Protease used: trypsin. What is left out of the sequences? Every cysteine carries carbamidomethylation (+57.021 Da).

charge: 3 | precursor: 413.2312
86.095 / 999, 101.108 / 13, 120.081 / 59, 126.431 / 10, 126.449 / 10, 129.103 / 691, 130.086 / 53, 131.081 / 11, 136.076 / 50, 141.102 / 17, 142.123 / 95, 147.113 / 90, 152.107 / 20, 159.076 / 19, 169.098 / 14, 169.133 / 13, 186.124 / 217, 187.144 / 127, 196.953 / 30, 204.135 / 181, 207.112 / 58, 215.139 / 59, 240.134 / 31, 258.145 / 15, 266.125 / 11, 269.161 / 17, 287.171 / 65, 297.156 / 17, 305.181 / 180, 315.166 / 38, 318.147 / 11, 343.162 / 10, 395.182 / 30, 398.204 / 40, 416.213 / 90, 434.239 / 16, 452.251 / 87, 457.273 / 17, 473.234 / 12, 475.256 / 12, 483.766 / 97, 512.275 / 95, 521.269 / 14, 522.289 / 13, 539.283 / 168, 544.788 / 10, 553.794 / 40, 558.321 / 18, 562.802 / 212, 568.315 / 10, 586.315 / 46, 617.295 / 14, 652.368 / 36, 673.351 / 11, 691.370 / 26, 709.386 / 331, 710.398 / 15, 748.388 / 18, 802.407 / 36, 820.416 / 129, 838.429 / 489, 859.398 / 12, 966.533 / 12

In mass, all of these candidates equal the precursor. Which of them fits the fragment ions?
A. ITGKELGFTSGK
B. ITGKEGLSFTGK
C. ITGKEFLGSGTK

B: ITGKEGLSFTGK.

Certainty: high, 99%
What each peak is: 86.095 -> imm. L/I, 101.108 -> imm. K, 120.081 -> imm. F, 129.103 -> y1-H2O, 130.086 -> y1-NH3, 131.081 -> internal TG-CO, 147.113 -> y1, 159.076 -> internal TG, 186.124 -> y2-H2O, 187.144 -> a2, 204.135 -> y2, 215.139 -> b2, 240.134 -> internal KE-H2O, 258.145 -> internal KE, 287.171 -> y3-H2O, 297.156 -> internal GKE-H2O, 305.181 -> y3, 315.166 -> internal GKE, 416.213 -> internal TGKE, 434.239 -> y4-H2O, 452.251 -> y4, 475.256 -> y9-NH3^2+, 483.766 -> y9^2+, 512.275 -> y10^2+, 521.269 -> y5-H2O, 539.283 -> y5, 553.794 -> y11-H2O^2+, 558.321 -> a6, 562.802 -> y11^2+, 568.315 -> b6-H2O, 586.315 -> b6, 652.368 -> y6, 691.370 -> y7-H2O, 709.386 -> y7, 820.416 -> y8-H2O, 838.429 -> y8, 966.533 -> y9